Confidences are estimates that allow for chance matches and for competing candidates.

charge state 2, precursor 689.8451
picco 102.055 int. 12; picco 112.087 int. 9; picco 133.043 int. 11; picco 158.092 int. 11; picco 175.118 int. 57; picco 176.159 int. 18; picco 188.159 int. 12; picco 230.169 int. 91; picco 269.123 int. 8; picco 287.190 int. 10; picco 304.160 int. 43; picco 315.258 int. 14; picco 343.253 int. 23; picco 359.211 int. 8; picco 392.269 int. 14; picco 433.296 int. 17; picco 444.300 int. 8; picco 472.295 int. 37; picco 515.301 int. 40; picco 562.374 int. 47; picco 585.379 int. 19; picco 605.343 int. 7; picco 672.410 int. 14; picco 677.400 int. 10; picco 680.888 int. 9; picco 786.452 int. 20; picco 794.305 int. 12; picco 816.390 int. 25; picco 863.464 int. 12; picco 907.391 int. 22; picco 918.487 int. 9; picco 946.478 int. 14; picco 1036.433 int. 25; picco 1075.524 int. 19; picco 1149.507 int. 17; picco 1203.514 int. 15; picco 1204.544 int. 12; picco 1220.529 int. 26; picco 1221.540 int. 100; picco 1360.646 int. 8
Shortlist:
#1 [TMT6plex]-LELSNC[Carbamidomethyl]EER (99%)
Formula: C53[13C]4H96N15[15N]O21S; Mass error: -0.3 ppm; Matched intensity: 53%; Cleavages seen: 8 of 8; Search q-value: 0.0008; Species: Nematostella vectensis; Measured neutral mass: 1377.676 Da; Order not fixed by the main ion series: none
Explained peaks:
* 175.118 = y1 +R
* 304.160 = y2 +E
* 794.305 = y6
* 907.391 = y7 +L
* 1036.433 = y8 +E
* 343.253 = b1 +[TMT6plex]-L
* 472.295 = b2 +E
* 585.379 = b3 +L
* 672.410 = b4 +S
* 786.452 = b5 +N
* 946.478 = b6 +C[Carbamidomethyl]
* 1075.524 = b7 +E
* 158.092 = y1-17
* 315.258 = a1
* 444.300 = a2
* 918.487 = a6
* 102.055 = imm E
* 112.087 = imm R-17
* 133.043 = imm C(cam)
* 230.169 = intact tag

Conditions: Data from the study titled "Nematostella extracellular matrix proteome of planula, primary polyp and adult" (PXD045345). The sample analysed here came from Nematostella vectensis. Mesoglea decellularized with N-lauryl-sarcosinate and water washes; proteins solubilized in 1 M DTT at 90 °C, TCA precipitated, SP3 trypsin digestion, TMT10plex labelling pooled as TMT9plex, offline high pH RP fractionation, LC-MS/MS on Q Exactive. Conditions of this sample: material: decellularized mesoglea (extracellular matrix). For digestion, trypsin was used. Tandem mass spectra were obtained on Q Exactive.